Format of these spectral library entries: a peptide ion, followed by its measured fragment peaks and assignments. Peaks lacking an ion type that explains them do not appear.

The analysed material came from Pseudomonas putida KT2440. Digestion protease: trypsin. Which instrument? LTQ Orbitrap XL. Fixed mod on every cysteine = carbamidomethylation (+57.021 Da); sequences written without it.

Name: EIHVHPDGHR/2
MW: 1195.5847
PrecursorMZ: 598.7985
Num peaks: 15
110.071 389 Imm-H
175.118 388 y(1)
209.139 48 int. HV-CO
237.135 155 int. HV
362.181 407 b(3)-H2O
369.199 673 y(3)
380.192 765 b(3)
461.249 142 b(4)-H2O
477.738 468 y(8) 2+
479.260 270 b(4)
534.276 115 y(9) 2+
581.277 999 y(5)
589.788 459 parent-H2O 2+
718.336 974 y(6)
817.400 323 y(7)
P(correct): 99%